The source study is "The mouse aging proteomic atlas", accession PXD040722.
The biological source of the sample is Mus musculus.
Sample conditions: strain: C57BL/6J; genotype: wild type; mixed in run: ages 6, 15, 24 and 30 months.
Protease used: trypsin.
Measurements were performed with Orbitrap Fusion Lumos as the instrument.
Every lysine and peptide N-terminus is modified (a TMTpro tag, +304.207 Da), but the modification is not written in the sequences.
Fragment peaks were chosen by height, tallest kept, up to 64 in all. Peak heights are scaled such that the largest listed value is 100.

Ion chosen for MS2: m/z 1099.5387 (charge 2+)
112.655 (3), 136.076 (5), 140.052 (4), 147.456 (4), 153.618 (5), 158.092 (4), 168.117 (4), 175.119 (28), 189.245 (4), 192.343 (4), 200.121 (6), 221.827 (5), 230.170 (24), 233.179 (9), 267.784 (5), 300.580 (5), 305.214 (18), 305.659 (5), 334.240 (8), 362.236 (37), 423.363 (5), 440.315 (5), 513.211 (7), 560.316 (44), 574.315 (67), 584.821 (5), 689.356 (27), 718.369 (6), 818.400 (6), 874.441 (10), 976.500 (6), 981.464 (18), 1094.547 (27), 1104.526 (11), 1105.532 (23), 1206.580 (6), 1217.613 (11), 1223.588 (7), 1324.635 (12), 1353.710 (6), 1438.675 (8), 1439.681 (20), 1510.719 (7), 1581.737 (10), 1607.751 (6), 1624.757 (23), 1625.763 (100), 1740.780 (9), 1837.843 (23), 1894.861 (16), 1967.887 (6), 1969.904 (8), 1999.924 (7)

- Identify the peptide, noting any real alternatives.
  GPDWNTELYEEGGATVR - almost certain

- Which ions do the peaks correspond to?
  136.076: immonium Y, 158.092: y1-NH3, 175.119: y1, 305.214: whole tag, 334.240: a1, 362.236: b1, 513.211: int PDWN, 560.316: y6, 574.315: b3, 689.356: y7, 818.400: y8, 874.441: b5, 981.464: y9, 1094.547: y10, 1104.526: b7, 1217.613: b8, 1223.588: y11, 1324.635: y12, 1438.675: y13, 1624.757: y14

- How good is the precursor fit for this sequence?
  That is an error of +0.7 ppm, since the calculated m/z is 1099.5379.

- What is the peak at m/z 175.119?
  The peak at m/z 175.119 belongs to y1, i.e. the last residue (R), charge 1+.

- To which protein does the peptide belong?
  Phosphorylase b kinase regulatory subunit alpha, skeletal muscle isoform (Phka1, P18826), residues 792 to 808.